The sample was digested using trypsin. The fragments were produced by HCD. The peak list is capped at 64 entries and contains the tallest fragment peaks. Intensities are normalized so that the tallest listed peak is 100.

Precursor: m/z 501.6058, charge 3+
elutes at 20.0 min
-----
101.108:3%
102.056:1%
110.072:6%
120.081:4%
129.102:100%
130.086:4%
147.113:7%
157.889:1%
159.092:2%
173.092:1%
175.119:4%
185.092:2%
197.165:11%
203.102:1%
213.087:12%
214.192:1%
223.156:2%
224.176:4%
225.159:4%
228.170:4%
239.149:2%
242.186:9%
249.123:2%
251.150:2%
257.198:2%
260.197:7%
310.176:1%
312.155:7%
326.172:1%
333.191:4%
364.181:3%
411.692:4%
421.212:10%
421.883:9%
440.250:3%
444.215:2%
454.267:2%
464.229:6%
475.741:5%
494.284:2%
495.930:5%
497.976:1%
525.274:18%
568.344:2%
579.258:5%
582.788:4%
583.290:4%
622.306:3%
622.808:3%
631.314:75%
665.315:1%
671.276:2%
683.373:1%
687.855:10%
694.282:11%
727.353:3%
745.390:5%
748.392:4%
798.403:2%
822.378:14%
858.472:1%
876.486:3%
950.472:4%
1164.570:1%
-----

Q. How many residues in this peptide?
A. Residue count: 13.

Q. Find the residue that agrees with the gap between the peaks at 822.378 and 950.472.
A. The step is 128.094; lysine (K) has residue mass 128.095 and matches it.

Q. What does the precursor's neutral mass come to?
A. Result 1501.796 Da; calc: (m/z − 1.00728) × 3.

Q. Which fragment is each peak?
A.
y1 +R: 175.119
y3 +SA: 333.191
y4 +M: 464.229
y5 +D: 579.258
y6 +D: 694.282
y7 +K: 822.378
y7^2: 411.692
y8 +K: 950.472
y8^2: 475.741
y9^2 +V: 525.274
y10 +D: 1164.570
y10^2: 582.788
y11^2 +P: 631.314
y11^3: 421.212
y12^2 +L: 687.855
b2 +KL: 242.186
b4 +PD: 454.267
y11-H2O^2: 622.306
b2-H2O: 224.176
b2-NH3: 225.159
a1: 101.108
a2: 214.192
p-NH3^3: 495.930
internal-PD-CO: 185.092
internal-PD: 213.087
internal-VK: 228.170
internal-KK: 257.198
internal-PDV: 312.155
internal-LPD: 326.172
internal-PDVK: 440.250
internal-PDVKK: 568.344
internal-PDVKKD: 683.373
y10^2 iso1: 583.290
y11-H2O^2 iso1: 622.808

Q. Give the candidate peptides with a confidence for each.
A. KLPDVKKDDMSAR
Probability: 99%
Could also be: nothing close